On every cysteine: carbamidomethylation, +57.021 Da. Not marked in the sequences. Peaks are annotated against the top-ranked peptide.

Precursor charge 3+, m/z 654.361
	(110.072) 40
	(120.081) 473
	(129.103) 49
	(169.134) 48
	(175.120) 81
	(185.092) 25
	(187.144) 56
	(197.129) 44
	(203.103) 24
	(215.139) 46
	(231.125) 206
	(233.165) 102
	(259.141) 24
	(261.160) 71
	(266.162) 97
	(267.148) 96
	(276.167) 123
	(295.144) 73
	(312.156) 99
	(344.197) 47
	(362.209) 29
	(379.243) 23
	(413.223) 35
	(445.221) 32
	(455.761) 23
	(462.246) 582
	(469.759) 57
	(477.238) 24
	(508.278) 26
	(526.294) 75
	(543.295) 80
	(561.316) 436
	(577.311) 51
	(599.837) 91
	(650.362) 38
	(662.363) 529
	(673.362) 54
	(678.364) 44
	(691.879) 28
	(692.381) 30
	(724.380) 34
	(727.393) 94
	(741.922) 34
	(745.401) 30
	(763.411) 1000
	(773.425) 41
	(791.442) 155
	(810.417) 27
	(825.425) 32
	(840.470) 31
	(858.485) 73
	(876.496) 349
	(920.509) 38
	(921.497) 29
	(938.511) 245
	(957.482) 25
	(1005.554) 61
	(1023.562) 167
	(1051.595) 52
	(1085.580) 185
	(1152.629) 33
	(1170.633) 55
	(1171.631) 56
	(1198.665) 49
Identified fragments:
ion	m/z
y1 +R	175.120
y2 +T	276.167
y3 +W	462.246
y4 +V	561.316
y5 +T	662.363
y6 +T	763.411
y7 +L	876.496
y8 +F	1023.562
y9 +F	1170.633
b2 +KH	266.162
b5 +PVD	577.311
b6 +T	678.364
b7 +L	791.442
b8 +F	938.511
b8(2+)	469.759
b9 +F	1085.580
b9(2+)	543.295
b10 +L	1198.665
b10(2+)	599.837
b11(2+) +T	650.362
y2-NH3	259.141
y3-NH3	445.221
y6-H2O	745.401
y7-H2O	858.485
y8-H2O	1005.554
y9-H2O	1152.629
b7-H2O	773.425
b8-H2O	920.509
b12-H2O(2+)	691.879
internal-PV-CO	169.134
internal-TT-H2O	185.092
internal-TL-CO	187.144
internal-PV	197.129
internal-TT	203.103
internal-TL	215.139
internal-LF-CO	233.165
internal-LF	261.160
internal-FF-CO	267.148
internal-FF	295.144
internal-PVD	312.156
internal-TLF-H2O	344.197
internal-TLF	362.209
internal-DTLF	477.238
internal-PVDTLF	673.362
immonium H	110.072
immonium F	120.081
b12-H2O(2+) iso1	692.381
y9 iso1	1171.631
Best candidate: KHPVDTLFFLTTVWTR (near certain)
Mods: none
Chemical formula: C94H141N23O23
Theoretical neutral mass: 1960.0571 Da
Explained intensity: 89%
Protein match: Chondroitin sulfate glucuronyltransferase (CHPF2, Q9P2E5)
Residues: 583-598
Organism: Homo sapiens
Order not shown by the fragments: K1-H2, P3-D5

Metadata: The sample was obtained from Homo sapiens. Proteins were subjected to digestion with trypsin. The fragments were produced by HCD.